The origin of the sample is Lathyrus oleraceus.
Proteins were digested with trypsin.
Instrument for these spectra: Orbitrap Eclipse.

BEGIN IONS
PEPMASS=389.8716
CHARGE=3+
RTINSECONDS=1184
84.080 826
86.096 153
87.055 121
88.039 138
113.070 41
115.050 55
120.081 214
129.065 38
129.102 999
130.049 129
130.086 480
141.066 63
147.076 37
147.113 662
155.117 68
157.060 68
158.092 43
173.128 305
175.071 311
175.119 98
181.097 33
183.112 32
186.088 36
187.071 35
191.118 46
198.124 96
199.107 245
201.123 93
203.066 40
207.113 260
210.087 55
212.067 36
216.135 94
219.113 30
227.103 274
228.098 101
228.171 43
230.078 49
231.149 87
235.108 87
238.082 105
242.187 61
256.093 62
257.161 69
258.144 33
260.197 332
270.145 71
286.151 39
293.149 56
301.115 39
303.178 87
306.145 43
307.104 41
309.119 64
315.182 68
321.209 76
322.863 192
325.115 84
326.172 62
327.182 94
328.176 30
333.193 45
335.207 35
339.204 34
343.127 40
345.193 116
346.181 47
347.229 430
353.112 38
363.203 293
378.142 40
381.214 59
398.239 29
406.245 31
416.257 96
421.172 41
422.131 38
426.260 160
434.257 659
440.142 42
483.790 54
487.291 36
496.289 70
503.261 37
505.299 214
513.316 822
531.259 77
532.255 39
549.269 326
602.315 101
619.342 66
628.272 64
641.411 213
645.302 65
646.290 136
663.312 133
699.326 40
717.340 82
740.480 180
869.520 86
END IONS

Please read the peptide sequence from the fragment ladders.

In neutral form, the 3+ precursor at m/z 389.8716 has a mass of 1166.593 Da.

y series, read from the C-terminus, starting from water plus a proton (19.018):
y1 147.113: +128.095 = K
y2 260.197: +113.084 = L/I
y3 347.229: +87.032 = S
y4 434.257: +87.028 = S
y5 505.299: +71.042 = A
y6 619.342: +114.043 = N
Step from the final y ion to the whole peptide (MH+): 548.26 = a gap of unknown composition

b ladder (N-terminus first), start = proton (1.007):
b2 216.135: +215.128 = possibly K + S (order not shown)
b3 363.203: +147.068 = F
b 549.269: +186.066 = possibly W, or A + D, or E + G (order not shown)
b 663.312: +114.043 = N

Partial sequence: [215.128 Da]F[186.066 Da]NASSLK. I and L are not distinguished.

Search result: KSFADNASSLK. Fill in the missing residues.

KS weighs 215.127, for the gap of 215.128.
AD weighs 186.064, for the gap of 186.066.
Peptide mass: 1166.593 Da (calculated).

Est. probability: 99%
Assignments:
* 147.113 = y1
* 260.197 = y2
* 347.229 = y3
* 434.257 = y4
* 505.299 = y5
* 619.342 = y6
* 216.135 = b2
* 363.203 = b3
* 549.269 = b5
* 663.312 = b6
* 129.102 = y1-H2O
* 130.086 = y1-NH3
* 242.187 = y2-H2O
* 487.291 = y5-H2O
* 602.315 = y6-NH3
* 717.340 = y7-NH3
* 198.124 = b2-H2O
* 199.107 = b2-NH3
* 345.193 = b3-H2O
* 531.259 = b5-H2O
* 645.302 = b6-H2O
* 646.290 = b6-NH3
* 335.207 = a3
* 301.115 = internal ADN
* 306.145 = internal SFA
* 421.172 = internal SFAD
* 84.080 = immonium K-NH3
* 86.096 = immonium L/I
* 87.055 = immonium N
* 88.039 = immonium D
* 120.081 = immonium F